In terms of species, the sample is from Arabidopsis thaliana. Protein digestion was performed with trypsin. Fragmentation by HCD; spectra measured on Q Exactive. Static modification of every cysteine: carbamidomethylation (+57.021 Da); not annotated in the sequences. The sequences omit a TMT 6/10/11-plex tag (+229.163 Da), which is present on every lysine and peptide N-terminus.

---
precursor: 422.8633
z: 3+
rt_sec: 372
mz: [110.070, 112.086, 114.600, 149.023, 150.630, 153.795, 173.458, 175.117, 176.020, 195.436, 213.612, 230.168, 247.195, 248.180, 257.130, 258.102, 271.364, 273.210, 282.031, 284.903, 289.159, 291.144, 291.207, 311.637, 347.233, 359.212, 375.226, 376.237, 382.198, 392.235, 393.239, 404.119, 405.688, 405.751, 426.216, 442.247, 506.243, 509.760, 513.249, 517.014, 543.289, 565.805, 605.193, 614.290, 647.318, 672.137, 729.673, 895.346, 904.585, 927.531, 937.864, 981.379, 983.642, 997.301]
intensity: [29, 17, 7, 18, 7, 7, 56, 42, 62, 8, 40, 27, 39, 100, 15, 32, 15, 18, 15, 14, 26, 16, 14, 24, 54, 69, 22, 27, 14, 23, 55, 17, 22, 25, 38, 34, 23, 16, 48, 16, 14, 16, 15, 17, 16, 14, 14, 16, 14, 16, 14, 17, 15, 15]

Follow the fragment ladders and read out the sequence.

The neutral mass of the precursor (m/z 422.8633, 3+) is 1265.568 Da.

y series from the C-terminal end, starting value H2O + H+ (19.018):
y1 175.117: +156.099 = R
y2 289.159: +114.042 = N
y3 426.216: +137.057 = H
y4 513.249: +87.033 = S
y5 614.290: +101.041 = T
Last y -> MH+ (whole peptide): 652.29 = a gap (residues unknown)

b ions, from the N-terminus, starting at a proton (1.007):
b1 359.212: +358.205 = E with the terminal +229.16
b2 506.243: +147.031 = M(+15.99)

The complement of y 614.290 lies 147.05 from b 506.243: M(+15.99)

The peptide EM[Oxidation]M[Oxidation]TSHNR is the match, with a theoretical mass of 1265.570 Da.

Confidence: 0.99
Explained peaks: {"175.117": "y1", "289.159": "y2", "426.216": "y3", "213.612": "y3++", "513.249": "y4", "257.130": "y4++", "614.290": "y5", "359.212": "b1", "506.243": "b2", "442.247": "b2-CH4SO", "110.070": "H immonium", "112.086": "R-NH3 immonium", "230.168": "tag ion"}